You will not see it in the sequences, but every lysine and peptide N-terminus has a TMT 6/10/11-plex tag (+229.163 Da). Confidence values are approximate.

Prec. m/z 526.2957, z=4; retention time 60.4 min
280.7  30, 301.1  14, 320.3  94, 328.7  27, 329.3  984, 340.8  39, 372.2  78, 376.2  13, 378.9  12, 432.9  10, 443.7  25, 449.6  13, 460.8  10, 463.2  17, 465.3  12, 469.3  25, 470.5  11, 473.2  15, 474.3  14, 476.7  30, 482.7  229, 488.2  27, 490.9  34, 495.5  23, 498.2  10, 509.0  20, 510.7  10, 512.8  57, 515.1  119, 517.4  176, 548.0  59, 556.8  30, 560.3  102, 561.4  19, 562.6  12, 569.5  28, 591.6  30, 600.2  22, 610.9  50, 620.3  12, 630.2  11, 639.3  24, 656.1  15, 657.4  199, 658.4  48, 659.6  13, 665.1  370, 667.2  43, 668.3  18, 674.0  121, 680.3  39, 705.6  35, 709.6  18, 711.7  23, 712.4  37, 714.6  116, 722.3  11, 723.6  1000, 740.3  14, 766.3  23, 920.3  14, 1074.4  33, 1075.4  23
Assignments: 560.3 [y3]; 280.7 [y3^2]; 657.4 [y4]; 329.3 [y4^2]; 569.5 [y8^2]; 372.2 [b2]; 469.3 [b3]; 680.3 [b6]; 556.8 [b10^2]; 600.2 [b11^2]; 674.0 [b12^2]; 723.6 [b13^2]; 639.3 [y4-H2O]; 665.1 [b12-H2O^2]; 714.6 [b13-H2O^2]; 561.4 [y3 M+1]; 658.4 [y4 M+1]
Rank 1: AAPGPGPSTFSFVPPSK - 99%
Monoisotopic mass: 2101.1614 Da
Share of listed intensity explained: 68%
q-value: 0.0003
From protein: Nuclear pore complex protein Nup214 (NUP214, P35658)
Location: 511-527
Organism: Homo sapiens
Neutral mass: 2101.154 Da
Stretches of unproven order: A1-A2, G4-G6, P7-T9, P15-K17

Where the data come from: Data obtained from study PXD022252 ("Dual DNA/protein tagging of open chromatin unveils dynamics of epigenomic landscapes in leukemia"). The sample derives from Homo sapiens. Sample details: material: nuclear lysate; extract: streptavidin enrichment of biotin-tagged chromatin proteins. Digestion enzyme: trypsin. Fragmentation by CID; spectra measured on LTQ Orbitrap. Fragment masses are of low resolution, good to about 0.5 m/z.